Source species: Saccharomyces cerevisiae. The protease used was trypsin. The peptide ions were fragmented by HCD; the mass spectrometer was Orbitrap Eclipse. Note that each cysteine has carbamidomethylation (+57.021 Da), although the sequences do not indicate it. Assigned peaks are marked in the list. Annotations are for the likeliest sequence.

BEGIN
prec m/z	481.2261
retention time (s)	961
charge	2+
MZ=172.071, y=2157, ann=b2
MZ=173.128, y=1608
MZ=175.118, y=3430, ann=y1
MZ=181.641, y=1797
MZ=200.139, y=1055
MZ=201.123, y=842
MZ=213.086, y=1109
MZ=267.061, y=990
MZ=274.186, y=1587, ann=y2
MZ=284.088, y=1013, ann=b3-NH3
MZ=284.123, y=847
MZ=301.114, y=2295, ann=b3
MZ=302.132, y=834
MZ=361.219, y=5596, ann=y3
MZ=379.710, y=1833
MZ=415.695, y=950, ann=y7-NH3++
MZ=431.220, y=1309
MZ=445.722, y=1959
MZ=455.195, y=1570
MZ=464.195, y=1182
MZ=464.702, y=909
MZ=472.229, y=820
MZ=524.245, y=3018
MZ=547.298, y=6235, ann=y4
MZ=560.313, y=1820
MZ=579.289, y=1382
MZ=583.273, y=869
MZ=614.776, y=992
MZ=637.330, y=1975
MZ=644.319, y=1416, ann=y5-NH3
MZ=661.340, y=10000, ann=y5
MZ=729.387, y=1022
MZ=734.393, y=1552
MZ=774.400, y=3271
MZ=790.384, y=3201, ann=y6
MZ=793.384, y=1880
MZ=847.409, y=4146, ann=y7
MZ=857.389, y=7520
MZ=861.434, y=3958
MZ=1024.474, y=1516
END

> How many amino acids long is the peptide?
It has 8 residues.

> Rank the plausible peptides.
NGENWSVR
Posterior probability: 0.99
Competing matches: n/a